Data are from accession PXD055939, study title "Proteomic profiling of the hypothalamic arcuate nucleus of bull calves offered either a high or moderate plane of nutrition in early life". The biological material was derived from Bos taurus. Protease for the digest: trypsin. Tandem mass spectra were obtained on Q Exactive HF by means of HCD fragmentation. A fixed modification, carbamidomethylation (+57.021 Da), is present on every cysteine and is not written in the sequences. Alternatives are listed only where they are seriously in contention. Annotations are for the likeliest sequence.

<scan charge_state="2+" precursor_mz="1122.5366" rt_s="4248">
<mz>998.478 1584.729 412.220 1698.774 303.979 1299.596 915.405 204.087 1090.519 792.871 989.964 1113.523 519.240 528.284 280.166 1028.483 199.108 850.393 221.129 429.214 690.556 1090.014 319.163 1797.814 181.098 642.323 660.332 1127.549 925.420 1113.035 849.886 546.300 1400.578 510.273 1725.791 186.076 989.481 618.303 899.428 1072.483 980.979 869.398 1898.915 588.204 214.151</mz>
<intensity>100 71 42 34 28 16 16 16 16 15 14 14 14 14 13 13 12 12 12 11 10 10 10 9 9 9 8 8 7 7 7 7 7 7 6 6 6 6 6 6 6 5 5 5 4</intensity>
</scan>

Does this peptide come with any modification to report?
No, nothing to report.

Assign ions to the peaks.
y3 319.163
y5 519.240
y6 618.303
y8 915.405
y9 1028.483
y10 1127.549
y12 1299.596
y15 1584.729
y15(2+) 792.871
y16 1698.774
y16(2+) 849.886
y17 1797.814
y17(2+) 899.428
y18 1898.915
y19(2+) 998.478
b5 546.300
b6 660.332
y19-18(2+) 989.481
y19-17(2+) 989.964
b4-18 429.214
b5-18 528.284
b6-18 642.323
a2 221.129
p-18(2+) 1113.523
internal PT-18 181.098
internal PT 199.108
internal PTVN 412.220
y16(2+) 13C 850.393

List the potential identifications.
{"TFPTVNPSTGDVICHVAEGDK": 0.99}